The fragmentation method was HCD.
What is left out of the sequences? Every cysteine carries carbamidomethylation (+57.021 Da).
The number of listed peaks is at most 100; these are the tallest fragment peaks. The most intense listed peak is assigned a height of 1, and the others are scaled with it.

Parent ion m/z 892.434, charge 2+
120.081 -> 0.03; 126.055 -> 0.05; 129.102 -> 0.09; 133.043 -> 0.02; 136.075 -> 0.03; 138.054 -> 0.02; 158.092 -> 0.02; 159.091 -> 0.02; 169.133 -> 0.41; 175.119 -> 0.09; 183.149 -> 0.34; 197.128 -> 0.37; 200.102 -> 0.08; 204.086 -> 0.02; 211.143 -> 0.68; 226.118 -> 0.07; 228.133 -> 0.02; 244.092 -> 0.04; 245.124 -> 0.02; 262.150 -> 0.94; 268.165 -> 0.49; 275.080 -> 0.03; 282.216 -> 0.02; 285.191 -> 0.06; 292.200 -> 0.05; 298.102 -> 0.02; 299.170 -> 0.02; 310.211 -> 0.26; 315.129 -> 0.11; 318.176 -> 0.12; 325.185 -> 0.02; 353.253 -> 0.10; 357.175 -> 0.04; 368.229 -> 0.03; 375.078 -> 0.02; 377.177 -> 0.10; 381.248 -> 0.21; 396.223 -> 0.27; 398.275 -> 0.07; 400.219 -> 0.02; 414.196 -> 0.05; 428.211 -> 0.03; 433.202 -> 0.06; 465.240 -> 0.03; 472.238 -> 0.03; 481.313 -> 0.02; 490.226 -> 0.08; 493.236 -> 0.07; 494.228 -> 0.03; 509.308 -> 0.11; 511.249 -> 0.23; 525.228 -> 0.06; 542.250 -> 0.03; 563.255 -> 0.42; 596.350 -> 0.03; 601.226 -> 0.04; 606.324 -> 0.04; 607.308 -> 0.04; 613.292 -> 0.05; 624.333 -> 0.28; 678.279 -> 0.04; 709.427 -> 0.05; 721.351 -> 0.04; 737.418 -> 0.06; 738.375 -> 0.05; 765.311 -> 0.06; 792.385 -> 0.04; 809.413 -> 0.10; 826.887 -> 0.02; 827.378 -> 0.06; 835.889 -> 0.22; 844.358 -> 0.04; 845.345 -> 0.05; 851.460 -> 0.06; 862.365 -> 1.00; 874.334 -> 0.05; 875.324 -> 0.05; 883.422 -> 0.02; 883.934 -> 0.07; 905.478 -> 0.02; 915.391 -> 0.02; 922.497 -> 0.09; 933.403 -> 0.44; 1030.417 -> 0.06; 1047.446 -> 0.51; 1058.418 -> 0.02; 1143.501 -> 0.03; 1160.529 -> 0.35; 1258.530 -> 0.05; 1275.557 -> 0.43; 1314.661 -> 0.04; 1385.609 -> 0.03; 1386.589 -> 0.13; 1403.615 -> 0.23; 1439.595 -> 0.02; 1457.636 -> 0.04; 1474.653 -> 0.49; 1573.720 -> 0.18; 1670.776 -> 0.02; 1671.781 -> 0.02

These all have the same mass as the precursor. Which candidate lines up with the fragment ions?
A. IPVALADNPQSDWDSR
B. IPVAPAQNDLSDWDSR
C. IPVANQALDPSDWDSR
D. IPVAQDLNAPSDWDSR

D (IPVAQDLNAPSDWDSR).

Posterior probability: 99%
What each peak is: 862.37 [y7], 262.15 [y2], 211.14 [b2], 1047.45 [y9], 268.17 [internal-PVA], 1474.65 [y13], 933.40 [y8], 1275.56 [y11], 563.26 [y4], 169.13 [internal-PV-CO], 197.13 [internal-PV], 1160.53 [y10], 183.15 [a2], 624.33 [b6], 396.22 [internal-PVAQ], 310.21 [b3], 511.25 [internal-PVAQD], 1403.62 [y12], 835.89 [y15++], 381.25 [b4], 1573.72 [y14], 1386.59 [y12-NH3], 509.31 [b5], 315.13 [internal-AQD], 377.18 [y3], 353.25 [a4], 922.50 [b9], 175.12 [y1], 200.10 [internal-AQ], 851.46 [b8], 765.31 [y6], 1030.42 [y9-NH3], 827.38 [y15-NH3++], 737.42 [b7], 709.43 [a7], 292.20 [b3-H2O], 845.35 [y7-NH3], 414.20 [internal-VAQD], 1258.53 [y11-NH3], 601.23 [internal-PSDWD], 244.09 [internal-QD], 1457.64 [y13-NH3], 606.32 [b6-H2O], 844.36 [y7-H2O], 607.31 [b6-NH3], 678.28 [y5], 357.18 [internal-QDL], 1385.61 [y12-H2O], 428.21 [internal-AQDL], 1143.50 [y10-NH3], 905.48 [b9-NH3], 481.31 [a5], 299.17 [internal-VAQ], 1671.78 [y15 isotope], 245.12 [y2-NH3], 228.13 [internal-LN], 1670.78 [y15], 159.09 [immonium W], 915.39 [y8-H2O], 826.89 [y15-H2O++], 883.42 [parent-H2O++], 158.09 [y1-NH3], 282.22 [a3]